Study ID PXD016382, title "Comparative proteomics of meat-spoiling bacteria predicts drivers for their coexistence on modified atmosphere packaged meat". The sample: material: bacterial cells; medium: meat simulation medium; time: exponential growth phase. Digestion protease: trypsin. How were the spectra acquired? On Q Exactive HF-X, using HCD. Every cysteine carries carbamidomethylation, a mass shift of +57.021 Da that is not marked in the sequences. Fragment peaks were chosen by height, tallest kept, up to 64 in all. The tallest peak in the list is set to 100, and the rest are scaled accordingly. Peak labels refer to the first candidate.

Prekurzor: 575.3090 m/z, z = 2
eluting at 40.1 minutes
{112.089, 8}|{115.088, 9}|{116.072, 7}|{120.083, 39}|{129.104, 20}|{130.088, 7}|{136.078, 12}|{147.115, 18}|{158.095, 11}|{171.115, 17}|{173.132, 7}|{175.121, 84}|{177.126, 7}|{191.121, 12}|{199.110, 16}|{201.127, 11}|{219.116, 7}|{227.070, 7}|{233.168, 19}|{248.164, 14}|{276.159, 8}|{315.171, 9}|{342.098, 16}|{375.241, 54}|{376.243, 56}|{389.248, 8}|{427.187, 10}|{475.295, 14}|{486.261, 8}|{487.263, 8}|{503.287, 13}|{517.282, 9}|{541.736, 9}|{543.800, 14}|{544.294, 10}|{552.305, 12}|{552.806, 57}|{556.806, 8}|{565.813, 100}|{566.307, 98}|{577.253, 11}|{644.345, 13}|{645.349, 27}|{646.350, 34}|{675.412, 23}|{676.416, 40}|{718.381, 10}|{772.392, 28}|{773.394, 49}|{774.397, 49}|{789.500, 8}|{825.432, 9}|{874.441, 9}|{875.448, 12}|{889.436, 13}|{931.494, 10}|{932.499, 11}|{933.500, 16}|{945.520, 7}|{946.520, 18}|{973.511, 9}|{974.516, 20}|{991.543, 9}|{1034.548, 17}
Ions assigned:
147.115	y1 +K
718.381	y6
931.494	y8 +NV
219.116	b2 +AF
646.350	b6
889.436	b8 +EN
129.104	y1-H2O
130.088	y1-NH3
191.121	a2
566.307	prec-H2O(2+)
120.083	imm(F)
932.499	y8 iso1
Suggested sequence: AFNVTLENNK (90%)
PTMs: none
Chemical formula: C50H80N14O17
Error: +18.1 ppm
Backbone bonds with an ion: 5 of 9
Taxon: Carnobacterium divergens
Neutral mass: 1148.603 Da